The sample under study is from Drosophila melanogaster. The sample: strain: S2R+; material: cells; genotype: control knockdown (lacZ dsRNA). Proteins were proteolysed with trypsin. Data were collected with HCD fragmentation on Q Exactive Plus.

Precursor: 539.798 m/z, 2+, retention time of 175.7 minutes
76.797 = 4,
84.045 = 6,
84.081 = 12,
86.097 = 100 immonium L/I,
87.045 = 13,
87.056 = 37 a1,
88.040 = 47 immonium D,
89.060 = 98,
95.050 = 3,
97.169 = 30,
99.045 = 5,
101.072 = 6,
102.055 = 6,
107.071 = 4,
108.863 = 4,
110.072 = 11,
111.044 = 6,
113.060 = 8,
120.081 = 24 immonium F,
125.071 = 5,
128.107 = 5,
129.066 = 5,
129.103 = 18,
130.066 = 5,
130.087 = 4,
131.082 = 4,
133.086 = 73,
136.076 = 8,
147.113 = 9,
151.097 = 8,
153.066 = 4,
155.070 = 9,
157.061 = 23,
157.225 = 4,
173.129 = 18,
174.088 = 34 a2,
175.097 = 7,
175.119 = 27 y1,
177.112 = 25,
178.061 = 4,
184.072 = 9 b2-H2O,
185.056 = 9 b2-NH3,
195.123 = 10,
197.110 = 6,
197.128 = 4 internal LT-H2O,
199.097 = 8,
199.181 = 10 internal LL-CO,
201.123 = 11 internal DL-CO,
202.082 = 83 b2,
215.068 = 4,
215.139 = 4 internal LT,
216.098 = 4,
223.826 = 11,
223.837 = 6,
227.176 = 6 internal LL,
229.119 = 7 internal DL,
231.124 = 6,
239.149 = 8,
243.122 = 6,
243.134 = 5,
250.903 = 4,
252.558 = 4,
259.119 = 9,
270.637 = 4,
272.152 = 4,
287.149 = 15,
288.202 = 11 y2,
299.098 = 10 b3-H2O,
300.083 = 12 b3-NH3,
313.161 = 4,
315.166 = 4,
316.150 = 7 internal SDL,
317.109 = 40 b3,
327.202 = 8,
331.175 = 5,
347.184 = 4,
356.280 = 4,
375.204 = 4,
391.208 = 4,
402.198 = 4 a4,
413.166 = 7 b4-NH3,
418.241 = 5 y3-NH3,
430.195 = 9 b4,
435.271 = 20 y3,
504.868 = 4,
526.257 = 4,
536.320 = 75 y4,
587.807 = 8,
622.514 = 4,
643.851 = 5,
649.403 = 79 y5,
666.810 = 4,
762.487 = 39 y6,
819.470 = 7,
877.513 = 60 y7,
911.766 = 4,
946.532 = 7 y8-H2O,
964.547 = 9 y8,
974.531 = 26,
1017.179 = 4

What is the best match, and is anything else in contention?
NSDLLTFLR 0.99

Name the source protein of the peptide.
Lysophosphatidylcholine acyltransferase (LPCAT, Q0KHU5), residues 438 to 446.

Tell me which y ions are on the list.
y1, y2, y3, y4, y5, y6, y7 and y8.

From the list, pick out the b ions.
b2, b3 and b4.

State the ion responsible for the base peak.
Ion: immonium L/I. m/z: 86.097. Corresponds to the immonium ion of leucine or isoleucine.